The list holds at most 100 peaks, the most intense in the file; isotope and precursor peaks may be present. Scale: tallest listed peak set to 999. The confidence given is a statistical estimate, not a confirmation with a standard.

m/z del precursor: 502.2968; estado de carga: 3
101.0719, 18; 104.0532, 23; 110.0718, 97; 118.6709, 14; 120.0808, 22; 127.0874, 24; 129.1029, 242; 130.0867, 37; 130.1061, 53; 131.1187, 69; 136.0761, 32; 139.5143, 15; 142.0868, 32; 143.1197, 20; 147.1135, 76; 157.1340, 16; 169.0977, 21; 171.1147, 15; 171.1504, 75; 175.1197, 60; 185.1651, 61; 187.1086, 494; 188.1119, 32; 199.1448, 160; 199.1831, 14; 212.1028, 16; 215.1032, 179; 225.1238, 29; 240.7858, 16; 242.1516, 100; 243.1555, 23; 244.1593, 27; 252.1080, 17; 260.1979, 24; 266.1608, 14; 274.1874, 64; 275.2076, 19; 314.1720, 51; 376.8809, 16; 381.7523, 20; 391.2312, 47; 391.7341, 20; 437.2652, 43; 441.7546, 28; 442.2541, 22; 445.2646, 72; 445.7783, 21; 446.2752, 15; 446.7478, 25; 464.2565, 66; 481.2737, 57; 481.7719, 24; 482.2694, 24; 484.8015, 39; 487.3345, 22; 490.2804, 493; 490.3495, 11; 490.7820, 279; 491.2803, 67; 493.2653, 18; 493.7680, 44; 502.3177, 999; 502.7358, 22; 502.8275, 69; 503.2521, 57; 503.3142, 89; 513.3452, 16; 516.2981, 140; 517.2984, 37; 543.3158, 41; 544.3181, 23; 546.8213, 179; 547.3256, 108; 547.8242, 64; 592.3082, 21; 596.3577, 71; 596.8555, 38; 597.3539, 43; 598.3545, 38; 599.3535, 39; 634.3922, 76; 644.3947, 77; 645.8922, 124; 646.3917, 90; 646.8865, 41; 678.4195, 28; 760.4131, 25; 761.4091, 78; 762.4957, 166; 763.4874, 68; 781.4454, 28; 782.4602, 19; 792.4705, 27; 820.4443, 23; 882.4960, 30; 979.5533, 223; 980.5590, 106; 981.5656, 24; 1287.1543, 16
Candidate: DVVVIPTHKPMIR
Confidence in the match: 0.99
Modifications: none; Molecular formula: C68H117N19O17S; Theoretical neutral mass: 1503.8596 Da; Bond coverage: 9 of 12; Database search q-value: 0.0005; Measured neutral mass: 1503.869 Da; Cleavage: one end was not made by the enzyme; Order taken from the database: D1-V2, P10-I12
Matched peaks:
Imm-M	104.0532
Imm-H	110.0718
int(VV-CO)	171.1504
y1	175.1197
a2	187.1086
a2 13C	188.1119
int(VV)	199.1448
b2	215.1032
int(HK)	266.1608
b3	314.1720
y6++	391.2312
y6++ 13C	391.7341
y7++	441.7546
y7++ 13C	442.2541
y8-H2O++	481.2737
y8-H2O++ 13C	481.7719
y8-H2O++ 13C2	482.2694
y8++	490.2804
y8++ 13C	490.7820
y8++ 13C2	491.2803
y4	516.2981
y4 13C	517.2984
y9++	546.8213
y9++ 13C	547.3256
y9++ 13C2	547.8242
y10++	596.3577
y10++ 13C	596.8555
y10++ 13C2	597.3539
y5	644.3947
y11++	645.8922
y11++ 13C	646.3917
y6	781.4454
y7	882.4960
y8	979.5533
y8 13C	980.5590
y8 13C2	981.5656

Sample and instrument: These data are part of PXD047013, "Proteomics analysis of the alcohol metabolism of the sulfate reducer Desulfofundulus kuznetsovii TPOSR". Taxon: Desulfofundulus sp. TPOSR. The proteins underwent trypsin digestion. Fragmentation by HCD; spectra measured on Orbitrap Exploris 480.